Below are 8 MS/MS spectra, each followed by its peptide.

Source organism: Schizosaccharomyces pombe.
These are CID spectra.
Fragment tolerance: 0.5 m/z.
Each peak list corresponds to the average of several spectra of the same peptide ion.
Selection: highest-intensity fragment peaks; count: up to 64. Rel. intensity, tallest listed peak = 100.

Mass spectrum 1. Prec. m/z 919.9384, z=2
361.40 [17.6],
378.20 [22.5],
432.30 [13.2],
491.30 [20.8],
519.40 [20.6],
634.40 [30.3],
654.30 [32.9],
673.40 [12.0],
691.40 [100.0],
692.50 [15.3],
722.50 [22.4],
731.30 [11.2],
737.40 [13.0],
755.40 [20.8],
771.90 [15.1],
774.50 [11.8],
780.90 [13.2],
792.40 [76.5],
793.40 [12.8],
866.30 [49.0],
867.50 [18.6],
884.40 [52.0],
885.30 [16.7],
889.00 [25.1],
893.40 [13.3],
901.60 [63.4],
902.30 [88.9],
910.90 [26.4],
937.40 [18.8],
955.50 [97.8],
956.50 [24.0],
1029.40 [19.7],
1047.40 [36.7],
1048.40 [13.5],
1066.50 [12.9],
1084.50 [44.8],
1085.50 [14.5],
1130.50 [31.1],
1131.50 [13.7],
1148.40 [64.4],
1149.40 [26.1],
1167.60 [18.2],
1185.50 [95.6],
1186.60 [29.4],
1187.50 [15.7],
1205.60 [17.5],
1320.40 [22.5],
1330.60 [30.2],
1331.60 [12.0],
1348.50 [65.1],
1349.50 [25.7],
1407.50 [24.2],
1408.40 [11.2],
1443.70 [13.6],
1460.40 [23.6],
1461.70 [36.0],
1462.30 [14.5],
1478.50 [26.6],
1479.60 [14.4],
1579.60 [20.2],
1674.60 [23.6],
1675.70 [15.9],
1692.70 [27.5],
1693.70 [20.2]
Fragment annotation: y4 432.30 | y5 +S 519.40 | y6 +D 634.40 | y7 +G 691.40 | y8 +T 792.40 | y9 +Y 955.50 | y10 +E 1084.50 | y11 +T 1185.50 | y12 +Y 1348.50 | y13 +L 1461.70 | y13++ 731.30 | y14++ +V 780.90 | b3 +DYV 378.20 | b4 +L 491.30 | b5 +Y 654.30 | b6 +T 755.40 | b7 +E 884.40 | b8 +Y 1047.40 | b9 +T 1148.40 | b10 +G 1205.60 | b11 +D 1320.40 | b12 +S 1407.50 | b13 +A 1478.50 | b14 +T 1579.60 | b15 +L 1692.70 | y7-H2O 673.40 | y9-H2O 937.40 | y10-H2O 1066.50 | y13-H2O 1443.70 | y13-H2O++ 722.50 | y14-H2O++ 771.90 | b6-H2O 737.40 | b7-H2O 866.30 | b8-H2O 1029.40 | b9-H2O 1130.50 | prec-H2O++ 910.90 | y7 isotope 692.50 | y8 isotope 793.40 | b7 isotope 885.30 | y9 isotope 956.50 | b8 isotope 1048.40 | y10 isotope 1085.50 | b9-H2O isotope 1131.50 | b9 isotope 1149.40 | y11 isotope 1186.60 | y12 isotope 1349.50 | b12 isotope 1408.40 | b13 isotope 1479.60 | b15 isotope 1693.70
Peptide matches:
- DYVLYTEYTGDSATLK, near certain, 99%
Monoisotopic mass: 1837.8622 Da
Backbone bonds with an ion: 14 of 15

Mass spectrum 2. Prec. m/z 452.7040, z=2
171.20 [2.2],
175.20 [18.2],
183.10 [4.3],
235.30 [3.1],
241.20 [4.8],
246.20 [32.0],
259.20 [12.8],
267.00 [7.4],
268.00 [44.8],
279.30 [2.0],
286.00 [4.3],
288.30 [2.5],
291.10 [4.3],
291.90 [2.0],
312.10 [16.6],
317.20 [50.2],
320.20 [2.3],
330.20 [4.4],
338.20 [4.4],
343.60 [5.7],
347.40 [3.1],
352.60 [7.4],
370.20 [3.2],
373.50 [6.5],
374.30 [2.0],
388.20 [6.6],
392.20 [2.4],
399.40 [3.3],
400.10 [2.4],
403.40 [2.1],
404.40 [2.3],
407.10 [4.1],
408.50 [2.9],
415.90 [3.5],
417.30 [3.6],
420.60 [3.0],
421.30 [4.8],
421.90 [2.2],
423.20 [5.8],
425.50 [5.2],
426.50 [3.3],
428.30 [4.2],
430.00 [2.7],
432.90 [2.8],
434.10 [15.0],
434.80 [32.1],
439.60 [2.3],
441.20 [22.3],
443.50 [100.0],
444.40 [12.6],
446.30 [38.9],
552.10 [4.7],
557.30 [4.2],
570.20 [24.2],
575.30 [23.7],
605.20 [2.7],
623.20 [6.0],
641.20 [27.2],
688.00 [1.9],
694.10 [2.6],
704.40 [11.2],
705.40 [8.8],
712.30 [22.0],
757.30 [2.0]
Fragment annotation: y1 +R 175.20 | y2 +A 246.20 | y3 +A 317.20 | y4 +E 446.30 | y5 +E 575.30 | y6 +E 704.40 | b3 +EAE 330.20 | y4-H2O 428.30 | y5-H2O 557.30 | b2-H2O 183.10 | b3-H2O 312.10 | b4-H2O 441.20 | b5-H2O 570.20 | b6-H2O 641.20 | b7-H2O 712.30 | prec-H2O++ 443.50
Peptide matches:
- EAEEEAAR, near certain, 99%
Monoisotopic mass: 903.3934 Da
Backbone bonds with an ion: 6 of 7

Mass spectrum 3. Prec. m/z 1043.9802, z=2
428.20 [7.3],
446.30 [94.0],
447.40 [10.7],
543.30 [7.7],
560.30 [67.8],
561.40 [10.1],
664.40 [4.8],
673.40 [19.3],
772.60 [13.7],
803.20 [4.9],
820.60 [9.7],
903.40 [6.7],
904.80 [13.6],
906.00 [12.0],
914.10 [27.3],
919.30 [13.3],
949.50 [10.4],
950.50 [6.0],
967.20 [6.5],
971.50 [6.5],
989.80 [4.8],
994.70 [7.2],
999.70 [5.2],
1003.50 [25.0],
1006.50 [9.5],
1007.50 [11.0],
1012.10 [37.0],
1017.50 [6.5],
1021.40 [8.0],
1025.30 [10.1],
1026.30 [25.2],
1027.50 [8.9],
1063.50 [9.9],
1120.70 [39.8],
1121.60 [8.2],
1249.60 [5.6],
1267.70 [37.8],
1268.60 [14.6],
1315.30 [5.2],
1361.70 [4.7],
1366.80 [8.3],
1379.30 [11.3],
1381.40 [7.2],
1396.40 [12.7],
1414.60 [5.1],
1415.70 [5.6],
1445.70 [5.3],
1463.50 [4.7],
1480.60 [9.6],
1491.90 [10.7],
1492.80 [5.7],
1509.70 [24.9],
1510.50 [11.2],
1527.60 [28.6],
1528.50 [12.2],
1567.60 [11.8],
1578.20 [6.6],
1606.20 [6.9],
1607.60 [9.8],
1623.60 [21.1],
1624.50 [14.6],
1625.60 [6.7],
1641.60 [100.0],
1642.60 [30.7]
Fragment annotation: y4 446.30 | y5 +N 560.30 | y6 +L 673.40 | y7 +V 772.60 | y8 +M(ox) 919.30 | y9 +S 1006.50 | y11 +GG 1120.70 | y12 +M(ox) 1267.70 | y13 +V 1366.80 | y14 +N 1480.60 | y15 +S 1567.60 | y18++ +SGD 914.10 | b8 820.60 | b9 +M(ox) 967.20 | b14 1414.60 | b15 +L 1527.60 | b16 +N 1641.60 | y4-H2O 428.20 | y5-NH3 543.30 | y12-H2O 1249.60 | b8-NH3 803.20 | b9-H2O 949.50 | b10-NH3 1007.50 | b15-H2O 1509.70 | b16-H2O 1623.60 | y10 or b11-H2O 1063.50 | y4 isotope 447.40 | y5 isotope 561.40 | y11 isotope 1121.60 | y12 isotope 1268.60 | b15-H2O isotope 1510.50 | b15 isotope 1528.50 | b16-H2O isotope 1624.50 | b16 isotope 1642.60
Peptide matches:
- IFSGDSNVM(ox)GGSM(ox)VLNPSSR, near certain, 99%
Monoisotopic mass: 2085.9459 Da
Backbone bonds with an ion: 12 of 19

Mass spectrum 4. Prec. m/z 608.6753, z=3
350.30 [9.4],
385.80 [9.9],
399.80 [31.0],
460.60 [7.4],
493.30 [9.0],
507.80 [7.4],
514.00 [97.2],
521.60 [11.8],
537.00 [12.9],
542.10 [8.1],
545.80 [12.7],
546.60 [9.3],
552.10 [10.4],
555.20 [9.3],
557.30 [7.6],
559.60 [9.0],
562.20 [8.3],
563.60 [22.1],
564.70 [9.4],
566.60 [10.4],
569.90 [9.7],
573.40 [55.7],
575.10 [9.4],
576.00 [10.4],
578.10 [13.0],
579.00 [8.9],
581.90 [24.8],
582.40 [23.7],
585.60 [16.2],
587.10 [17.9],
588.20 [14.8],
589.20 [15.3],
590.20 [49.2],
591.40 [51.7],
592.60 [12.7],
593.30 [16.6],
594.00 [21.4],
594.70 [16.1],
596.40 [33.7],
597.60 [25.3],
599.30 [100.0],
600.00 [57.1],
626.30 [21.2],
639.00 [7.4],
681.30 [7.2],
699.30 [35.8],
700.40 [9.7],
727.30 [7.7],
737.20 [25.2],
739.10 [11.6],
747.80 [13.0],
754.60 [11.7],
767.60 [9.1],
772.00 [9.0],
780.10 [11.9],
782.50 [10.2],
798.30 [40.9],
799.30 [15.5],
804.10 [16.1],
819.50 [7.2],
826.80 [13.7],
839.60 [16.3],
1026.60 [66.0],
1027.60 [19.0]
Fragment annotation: y5 573.40 | y9 1026.60 | y9++ 514.00 | y10++ +V 563.60 | b6 699.30 | b7 +V 798.30 | b10++ +PEN 569.90 | b11++ +L 626.30 | b14++ +IEL 804.10 | b15++ +A 839.60 | b6-H2O 681.30 | y7-H2O or y14-H2O++ 782.50 | b6 isotope 700.40 | b7 isotope 799.30 | y9 isotope 1027.60
Peptide matches:
- IEISQQVPENLIELAK, very likely, 90%
Monoisotopic mass: 1823.0040 Da
Backbone bonds with an ion: 6 of 15

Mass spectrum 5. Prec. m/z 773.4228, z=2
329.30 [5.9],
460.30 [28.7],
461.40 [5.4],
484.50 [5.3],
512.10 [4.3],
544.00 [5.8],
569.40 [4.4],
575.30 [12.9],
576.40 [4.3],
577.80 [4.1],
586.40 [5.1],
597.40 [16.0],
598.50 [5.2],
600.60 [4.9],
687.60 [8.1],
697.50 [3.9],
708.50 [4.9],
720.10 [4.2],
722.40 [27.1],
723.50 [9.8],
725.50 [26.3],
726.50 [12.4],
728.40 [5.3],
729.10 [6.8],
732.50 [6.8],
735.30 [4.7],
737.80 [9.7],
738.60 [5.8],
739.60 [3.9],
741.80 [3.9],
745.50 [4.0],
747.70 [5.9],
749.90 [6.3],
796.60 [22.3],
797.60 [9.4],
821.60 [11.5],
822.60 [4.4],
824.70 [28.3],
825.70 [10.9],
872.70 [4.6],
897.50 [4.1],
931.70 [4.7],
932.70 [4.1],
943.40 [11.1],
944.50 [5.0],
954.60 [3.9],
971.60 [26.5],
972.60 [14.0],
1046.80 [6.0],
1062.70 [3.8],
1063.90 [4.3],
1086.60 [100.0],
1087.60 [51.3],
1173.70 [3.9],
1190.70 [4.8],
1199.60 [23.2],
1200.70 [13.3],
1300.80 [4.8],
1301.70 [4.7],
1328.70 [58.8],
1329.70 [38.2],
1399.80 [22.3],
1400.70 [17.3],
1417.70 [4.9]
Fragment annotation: y4 460.30 | y5 +D 575.30 | y6 +F 722.40 | y7 +V 821.60 | y9 +LQ 1062.70 | y10 +Q 1190.70 | y12++ +QR 737.80 | b5 597.40 | b6 +Q 725.50 | b7 +V 824.70 | b8 +F 971.60 | b9 +D 1086.60 | b10 +L 1199.60 | b11 +E 1328.70 | b12 +A 1399.80 | y3-H2O 329.30 | y10-NH3 1173.70 | b6-NH3 708.50 | b8-NH3 954.60 | a5 569.40 | a6 697.50 | a11 1300.80 | y4 isotope 461.40 | y5 isotope 576.40 | b5 isotope 598.50 | y6 isotope 723.50 | b6 isotope 726.50 | y7 isotope 822.60 | b7 isotope 825.70 | b8 isotope 972.60 | b9 isotope 1087.60 | b10 isotope 1200.70 | b11 isotope 1329.70 | b12 isotope 1400.70
Peptide matches:
- AQRQLQVFDLEAK, near certain, 99%
Monoisotopic mass: 1544.8311 Da
Backbone bonds with an ion: 11 of 12

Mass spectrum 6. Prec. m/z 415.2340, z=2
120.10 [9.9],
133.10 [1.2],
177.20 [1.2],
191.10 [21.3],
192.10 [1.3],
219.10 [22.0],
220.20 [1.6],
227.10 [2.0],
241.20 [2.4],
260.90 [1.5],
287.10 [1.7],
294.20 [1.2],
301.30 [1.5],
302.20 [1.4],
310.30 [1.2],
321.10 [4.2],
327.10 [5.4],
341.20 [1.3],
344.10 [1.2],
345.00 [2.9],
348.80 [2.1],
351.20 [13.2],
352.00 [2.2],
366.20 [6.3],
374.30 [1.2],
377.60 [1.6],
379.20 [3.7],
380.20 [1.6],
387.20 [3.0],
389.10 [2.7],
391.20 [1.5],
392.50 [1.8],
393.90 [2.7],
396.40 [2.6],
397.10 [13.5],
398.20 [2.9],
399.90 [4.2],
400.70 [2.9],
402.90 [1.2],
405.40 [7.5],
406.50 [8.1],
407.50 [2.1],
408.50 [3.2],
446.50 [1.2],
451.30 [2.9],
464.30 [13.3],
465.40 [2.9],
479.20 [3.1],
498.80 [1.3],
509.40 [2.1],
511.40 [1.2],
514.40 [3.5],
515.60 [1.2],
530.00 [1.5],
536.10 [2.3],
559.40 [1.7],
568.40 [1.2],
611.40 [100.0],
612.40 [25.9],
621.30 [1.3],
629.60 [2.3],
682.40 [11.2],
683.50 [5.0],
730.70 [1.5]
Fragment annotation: y3 +GFK 351.20 | y4 +I 464.30 | y5 +F 611.40 | y6 +A 682.40 | b2 +FA 219.10 | b3 +F 366.20 | b4 +I 479.20 | a2 191.10 | a4 451.30 | prec-H2O++ 406.50 | y4 isotope 465.40 | y5 isotope 612.40
Peptide matches:
- FAFIGFK, near certain, 99%
Monoisotopic mass: 828.4534 Da
Backbone bonds with an ion: 4 of 6

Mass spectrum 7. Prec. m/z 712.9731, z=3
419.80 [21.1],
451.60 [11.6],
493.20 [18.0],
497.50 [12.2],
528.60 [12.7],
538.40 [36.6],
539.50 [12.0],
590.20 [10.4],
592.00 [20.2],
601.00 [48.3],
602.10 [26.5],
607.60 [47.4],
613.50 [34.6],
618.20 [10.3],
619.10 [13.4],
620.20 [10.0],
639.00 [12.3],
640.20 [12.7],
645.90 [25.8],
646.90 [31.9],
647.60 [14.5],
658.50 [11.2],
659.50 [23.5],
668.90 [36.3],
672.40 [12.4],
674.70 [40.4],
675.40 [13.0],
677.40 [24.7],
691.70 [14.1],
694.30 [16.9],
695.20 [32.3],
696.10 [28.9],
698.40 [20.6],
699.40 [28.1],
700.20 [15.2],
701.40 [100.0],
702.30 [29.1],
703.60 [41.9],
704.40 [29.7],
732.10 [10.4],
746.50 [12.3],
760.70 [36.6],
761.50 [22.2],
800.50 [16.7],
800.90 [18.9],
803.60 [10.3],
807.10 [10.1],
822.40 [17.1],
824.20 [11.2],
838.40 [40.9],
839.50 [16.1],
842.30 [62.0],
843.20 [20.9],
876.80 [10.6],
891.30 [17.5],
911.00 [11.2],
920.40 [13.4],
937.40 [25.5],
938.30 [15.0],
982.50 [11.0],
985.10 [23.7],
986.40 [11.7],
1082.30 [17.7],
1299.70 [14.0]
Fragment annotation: y4 538.40 | y5 +Y 701.40 | y6 +H 838.40 | y6++ 419.80 | y10++ 601.00 | y11++ +D 658.50 | y12++ +F 732.10 | y13++ +G 760.70 | y14++ +Y 842.30 | y15+++ +H 607.60 | y16+++ +D 645.90 | y17+++ +S 674.70 | b5 618.20 | b6 +G 675.40 | b7 +F 822.40 | b8 +D 937.40 | b12 1299.70 | b14++ +HY 800.50 | y4 isotope 539.50 | y5 isotope 702.30 | y6 isotope 839.50 | b8 isotope 938.30
Peptide matches:
- DSDHYGFDGSAFHYSIYR, near certain, 99%
Monoisotopic mass: 2135.8973 Da
Backbone bonds with an ion: 11 of 17

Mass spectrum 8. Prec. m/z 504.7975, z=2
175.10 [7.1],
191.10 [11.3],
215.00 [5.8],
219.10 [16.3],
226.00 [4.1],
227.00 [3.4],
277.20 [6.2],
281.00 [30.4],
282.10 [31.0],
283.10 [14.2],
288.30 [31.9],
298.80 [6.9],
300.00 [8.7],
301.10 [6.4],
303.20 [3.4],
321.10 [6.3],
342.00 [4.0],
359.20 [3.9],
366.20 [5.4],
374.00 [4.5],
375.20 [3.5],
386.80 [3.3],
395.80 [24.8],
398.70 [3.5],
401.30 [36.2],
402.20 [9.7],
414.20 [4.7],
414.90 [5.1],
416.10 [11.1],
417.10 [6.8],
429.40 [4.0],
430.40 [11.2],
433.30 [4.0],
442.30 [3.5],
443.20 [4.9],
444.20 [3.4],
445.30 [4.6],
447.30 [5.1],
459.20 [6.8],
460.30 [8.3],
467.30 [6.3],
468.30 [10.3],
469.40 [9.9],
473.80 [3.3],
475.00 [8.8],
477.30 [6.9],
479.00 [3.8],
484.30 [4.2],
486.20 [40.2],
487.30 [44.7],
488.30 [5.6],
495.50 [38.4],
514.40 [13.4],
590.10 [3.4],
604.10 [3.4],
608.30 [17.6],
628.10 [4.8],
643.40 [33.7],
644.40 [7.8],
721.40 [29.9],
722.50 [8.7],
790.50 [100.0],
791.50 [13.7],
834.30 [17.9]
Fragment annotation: y1 +R 175.10 | y2 +L 288.30 | y3 +L 401.30 | y4 +I 514.40 | y5 +E 643.40 | y6 +F 790.50 | y6++ 395.80 | b2 +AF 219.10 | b3 +F 366.20 | b5 +EI 608.30 | b6 +L 721.40 | y7-H2O++ 460.30 | b4-H2O 477.30 | a2 191.10 | prec-H2O++ 495.50 | y3 isotope 402.20 | y5 isotope 644.40 | b6 isotope 722.50 | y6 isotope 791.50
Peptide matches:
- AFFEILLR, near certain, 99%
Monoisotopic mass: 1007.5804 Da
Backbone bonds with an ion: 6 of 7